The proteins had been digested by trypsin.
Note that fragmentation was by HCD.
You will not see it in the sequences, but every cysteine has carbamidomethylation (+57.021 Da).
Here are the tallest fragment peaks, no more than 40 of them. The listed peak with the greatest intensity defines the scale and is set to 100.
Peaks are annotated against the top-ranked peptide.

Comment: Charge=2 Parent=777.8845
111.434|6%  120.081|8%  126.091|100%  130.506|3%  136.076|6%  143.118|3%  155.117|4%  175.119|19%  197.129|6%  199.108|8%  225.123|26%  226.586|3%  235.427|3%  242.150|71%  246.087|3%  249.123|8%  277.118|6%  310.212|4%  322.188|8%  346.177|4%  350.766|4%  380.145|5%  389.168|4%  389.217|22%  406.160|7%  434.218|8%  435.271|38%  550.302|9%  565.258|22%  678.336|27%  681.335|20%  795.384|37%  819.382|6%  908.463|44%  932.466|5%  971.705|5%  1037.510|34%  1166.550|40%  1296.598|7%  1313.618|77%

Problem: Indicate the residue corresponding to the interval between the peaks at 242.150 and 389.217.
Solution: Taking the difference yields 147.067, in agreement with phenylalanine (F), residue mass 147.068.

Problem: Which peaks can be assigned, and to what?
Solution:
y(1) 175.119
y(2) 322.188
y(3) 435.271
y(4) 550.302
y(5) 681.335
y(6) 795.384
y(7) 908.463
y(8) 1037.510
y(9) 1166.550
y(10) 1313.618
b(2) 242.150
b(3) 389.217
y(10)-NH3 1296.598
b(2)-NH3 225.123
int. FE-CO 249.123
int. FE 277.118
int. FEE 406.160
Imm-F 120.081

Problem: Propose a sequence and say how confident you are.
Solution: {"[+42.0106]-AKFEELNMDLFR": "high"}

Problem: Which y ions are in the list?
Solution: y1, y2, y3, y4, y5, y6, y7, y8, y9 and y10.

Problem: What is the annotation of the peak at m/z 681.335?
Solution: The annotation at m/z 681.335 is y(5), which stands for the last 5 residues (MDLFR), charge 1+.